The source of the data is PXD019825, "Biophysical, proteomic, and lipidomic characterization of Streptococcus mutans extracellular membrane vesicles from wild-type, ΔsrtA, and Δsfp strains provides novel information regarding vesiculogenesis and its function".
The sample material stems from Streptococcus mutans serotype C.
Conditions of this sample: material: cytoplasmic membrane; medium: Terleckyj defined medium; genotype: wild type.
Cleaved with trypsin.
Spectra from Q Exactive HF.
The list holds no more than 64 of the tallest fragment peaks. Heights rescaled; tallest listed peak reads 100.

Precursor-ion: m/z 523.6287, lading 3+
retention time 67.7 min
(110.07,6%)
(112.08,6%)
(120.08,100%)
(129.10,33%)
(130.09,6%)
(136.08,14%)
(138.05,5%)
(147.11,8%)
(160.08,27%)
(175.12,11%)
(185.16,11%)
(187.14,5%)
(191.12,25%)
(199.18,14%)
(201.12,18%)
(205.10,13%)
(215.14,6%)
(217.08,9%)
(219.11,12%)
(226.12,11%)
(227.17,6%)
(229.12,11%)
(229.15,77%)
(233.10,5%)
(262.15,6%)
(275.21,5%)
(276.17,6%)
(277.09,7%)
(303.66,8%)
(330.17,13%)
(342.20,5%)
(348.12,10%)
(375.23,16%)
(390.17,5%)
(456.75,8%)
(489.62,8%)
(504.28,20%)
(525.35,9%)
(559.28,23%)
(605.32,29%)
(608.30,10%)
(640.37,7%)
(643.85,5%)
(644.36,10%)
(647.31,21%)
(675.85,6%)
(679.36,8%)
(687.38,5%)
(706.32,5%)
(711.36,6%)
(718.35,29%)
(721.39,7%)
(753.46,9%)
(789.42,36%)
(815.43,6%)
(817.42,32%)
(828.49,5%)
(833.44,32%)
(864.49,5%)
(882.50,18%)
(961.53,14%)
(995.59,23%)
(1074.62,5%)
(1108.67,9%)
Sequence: MTDIILEIDHLKK
Chance of being right: 0.90
PTMs: none; Calculated mass: 1567.8644 Da; Mass error: -0.1 ppm; Intensity explained: 18%; Organism: Streptococcus mutans; Observed mass: 1567.864 Da; Residues the ladder does not order: M1-T2, H10-L11
Annotation:
Imm-H 110.07
y1-H2O 129.10
y1-NH3 130.09
y1 147.11
a2 205.10
b2 233.10
y2 275.21
b3 348.12
y4 525.35
y5 640.37
b6 687.38
y6 753.46
y7-H2O 864.49
y7 882.50
y8 995.59
y9 1108.67
Another precursor seems to contribute: FAM[Oxidation]ELKDLTELSR, 3+, precursor 523.60. Ions: y1 175.12, b2 219.11, y2 262.15, y3 375.23, y4 504.28, y5 605.32, y7 833.44, y8 961.53, y9 1074.62